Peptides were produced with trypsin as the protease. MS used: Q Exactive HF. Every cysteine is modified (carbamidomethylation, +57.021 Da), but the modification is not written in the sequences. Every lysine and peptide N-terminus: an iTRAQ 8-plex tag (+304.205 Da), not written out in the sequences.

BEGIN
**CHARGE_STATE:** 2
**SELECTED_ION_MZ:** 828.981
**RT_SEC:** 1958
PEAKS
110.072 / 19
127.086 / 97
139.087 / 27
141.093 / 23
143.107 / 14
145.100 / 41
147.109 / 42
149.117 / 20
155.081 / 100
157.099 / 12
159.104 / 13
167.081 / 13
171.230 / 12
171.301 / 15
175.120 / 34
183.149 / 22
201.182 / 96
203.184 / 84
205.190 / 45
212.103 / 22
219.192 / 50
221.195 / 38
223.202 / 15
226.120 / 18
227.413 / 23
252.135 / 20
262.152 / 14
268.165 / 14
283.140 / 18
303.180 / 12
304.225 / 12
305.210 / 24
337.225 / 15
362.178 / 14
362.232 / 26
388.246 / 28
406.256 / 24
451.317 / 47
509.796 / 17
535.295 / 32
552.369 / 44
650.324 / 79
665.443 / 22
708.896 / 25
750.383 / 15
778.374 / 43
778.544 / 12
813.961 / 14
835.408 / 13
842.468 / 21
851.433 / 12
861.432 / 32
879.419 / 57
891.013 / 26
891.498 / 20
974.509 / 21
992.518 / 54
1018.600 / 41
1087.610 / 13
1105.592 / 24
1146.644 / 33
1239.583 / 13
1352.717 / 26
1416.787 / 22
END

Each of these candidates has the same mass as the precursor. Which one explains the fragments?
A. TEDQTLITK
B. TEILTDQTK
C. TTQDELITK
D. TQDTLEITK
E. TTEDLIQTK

The answer is TEDQTLITK, option A.

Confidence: 99%
Peak identities: 305.210 whole tag, 406.256 b1, 451.317 y1, 535.295 b2, 552.369 y2, 650.324 b3, 665.443 y3, 750.383 a4, 778.374 b4, 778.544 y4, 851.433 a5, 861.432 b5-H2O, 879.419 b5, 974.509 b6-H2O, 992.518 b6, 1087.610 b7-H2O, 1105.592 b7